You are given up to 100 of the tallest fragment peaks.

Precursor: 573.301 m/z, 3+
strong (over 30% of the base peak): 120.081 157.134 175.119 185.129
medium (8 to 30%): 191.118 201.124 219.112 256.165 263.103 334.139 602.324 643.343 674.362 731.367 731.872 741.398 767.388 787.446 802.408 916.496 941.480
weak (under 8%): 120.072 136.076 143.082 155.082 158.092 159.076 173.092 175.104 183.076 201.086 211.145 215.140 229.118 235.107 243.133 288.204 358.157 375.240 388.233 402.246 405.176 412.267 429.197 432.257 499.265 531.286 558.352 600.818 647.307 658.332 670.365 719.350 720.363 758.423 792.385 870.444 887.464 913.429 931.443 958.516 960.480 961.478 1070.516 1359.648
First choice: unidentified
Precursor neutral mass: 1716.881 Da

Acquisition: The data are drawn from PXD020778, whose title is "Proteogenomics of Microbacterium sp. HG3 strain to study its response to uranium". Sample origin: Microbacterium sp. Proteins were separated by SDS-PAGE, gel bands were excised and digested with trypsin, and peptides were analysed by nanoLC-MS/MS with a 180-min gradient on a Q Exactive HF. The sample: strain: HG3. Digestion was done with trypsin. The mass spectrometer was Q Exactive HF.